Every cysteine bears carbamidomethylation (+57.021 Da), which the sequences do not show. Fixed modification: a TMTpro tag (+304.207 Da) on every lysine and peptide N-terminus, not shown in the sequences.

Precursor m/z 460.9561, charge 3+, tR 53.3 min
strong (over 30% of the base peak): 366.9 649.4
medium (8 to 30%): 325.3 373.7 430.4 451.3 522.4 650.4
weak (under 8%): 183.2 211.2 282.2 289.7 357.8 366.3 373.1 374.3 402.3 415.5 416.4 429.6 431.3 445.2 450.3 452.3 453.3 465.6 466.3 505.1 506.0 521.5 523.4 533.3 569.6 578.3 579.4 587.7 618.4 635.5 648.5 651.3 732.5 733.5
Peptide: MAAAPALK
Confidence: 0.90
Could also be: SAWPLAK [0.05]
Different peptides fit this precursor.
PTMs: only the fixed ones
Formula: C50[13C]14H111N11[15N]4O15S
Calculated mass: 1379.8456 Da
Share of listed intensity explained: 67%
Cleavages seen: 4 of 7
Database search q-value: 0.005
Protein match: Alpha-mannosidase 2C1 (MAN2C1, Q9NTJ4)
Protein positions: 1-8
Measured neutral mass: 1379.846 Da
Residues the ladder does not order: M1-A3, A6-L7
Matched peaks (top candidate): 325.3 b4 2+, 366.9 y4 2+, 373.7 b5 2+, 451.3 y1, 452.3 y1 isotope, 578.3 b3, 579.4 b3 isotope, 635.5 y3, 649.4 b4, 650.4 b4 isotope, 732.5 y4, 733.5 y4 isotope

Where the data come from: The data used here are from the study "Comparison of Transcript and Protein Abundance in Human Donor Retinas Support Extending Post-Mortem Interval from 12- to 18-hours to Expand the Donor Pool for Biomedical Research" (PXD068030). The biological material was derived from Homo sapiens. The sample: material: retina (macular punch inferior to fovea); mixed in multiplex: post-mortem interval 12 h and 18 h, 7 donors; fraction: high pH fraction 28% acetonitrile. The protease used was trypsin. Recorded with CID fragmentation (instrument: Orbitrap Eclipse). Fragments were measured at unit resolution, so match them within 0.5 m/z.